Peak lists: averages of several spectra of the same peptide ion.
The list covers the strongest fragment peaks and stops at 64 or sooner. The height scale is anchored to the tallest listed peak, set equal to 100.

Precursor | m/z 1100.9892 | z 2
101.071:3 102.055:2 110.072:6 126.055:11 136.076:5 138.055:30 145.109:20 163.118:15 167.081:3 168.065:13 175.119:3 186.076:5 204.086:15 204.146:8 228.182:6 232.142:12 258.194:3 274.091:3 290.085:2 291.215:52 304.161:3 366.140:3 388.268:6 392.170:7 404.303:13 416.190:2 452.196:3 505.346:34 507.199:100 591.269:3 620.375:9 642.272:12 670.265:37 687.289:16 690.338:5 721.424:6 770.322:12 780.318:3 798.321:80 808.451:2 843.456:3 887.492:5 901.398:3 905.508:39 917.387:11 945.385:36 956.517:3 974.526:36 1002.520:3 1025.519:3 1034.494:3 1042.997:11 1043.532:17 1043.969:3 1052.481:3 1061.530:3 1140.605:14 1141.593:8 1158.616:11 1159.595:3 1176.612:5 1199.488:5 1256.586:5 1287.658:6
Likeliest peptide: [iTRAQ4plex]-SC[Carbamidomethyl]DYQFPSS[Phospho]PSTDTLK[iTRAQ4plex], probability 0.90 / [iTRAQ4plex]-SC[Carbamidomethyl]DYQFPS[Phospho]SPSTDTLK[iTRAQ4plex], probability 0.05
PTMs: an iTRAQ 4-plex tag on the N-terminus, carbamidomethylation on C2, phosphorylation on S9 and an iTRAQ 4-plex tag on K16 | Calculated monoisotopic mass: 2199.9639 Da | Bond coverage: 13 of 15
Marked peaks for the leading candidate: immonium Q = 101.071, immonium Y = 136.076, intact tag = 145.109, a1 = 204.146, b1 = 232.142, y1 = 291.215, b2 = 392.170, y2 = 404.303, y3 = 505.346, b3 = 507.199, y4 = 620.375, a4 = 642.272, b4 = 670.265, y5 = 721.424, a5 = 770.322, b5-H2O = 780.318, b5 = 798.321, y6 = 808.451, y7-H2O = 887.492, y7 = 905.508, a6 = 917.387, b6 = 945.385, y8-H3PO4 = 974.526, y10-H3PO4 = 1158.616, y10 = 1256.586

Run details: Taxon: Mus musculus. Fragmentation technique: HCD.